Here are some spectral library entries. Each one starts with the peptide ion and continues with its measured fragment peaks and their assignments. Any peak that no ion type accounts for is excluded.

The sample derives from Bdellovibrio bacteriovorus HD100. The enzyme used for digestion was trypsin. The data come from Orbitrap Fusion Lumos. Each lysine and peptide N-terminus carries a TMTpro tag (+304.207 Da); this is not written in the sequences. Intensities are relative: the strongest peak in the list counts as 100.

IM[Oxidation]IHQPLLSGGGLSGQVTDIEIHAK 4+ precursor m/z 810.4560
- 110.071 [29] = H immonium
- 330.211 [43] = y3^2+
- 408.241 [56] = b4^2+
- 451.319 [64] = y1
- 472.270 [100] = b5^2+
- 522.356 [70] = y2
- 565.331 [23] = b2
- 577.337 [42] = b7^2+
- 614.420 [14] = b3-CH4SO
- 659.415 [86] = y3
- 678.417 [33] = b3
- 762.931 [25] = b12^2+
- 772.497 [26] = y4
- 815.475 [32] = b4
- 819.471 [24] = b13^2+
- 879.536 [15] = b5-CH4SO
- 901.538 [30] = y5
- 943.528 [39] = b5
- 987.035 [21] = y17^2+
- 1129.649 [14] = y7
- 1148.642 [17] = y20^2+
- 1230.698 [23] = y8
ID confidence: high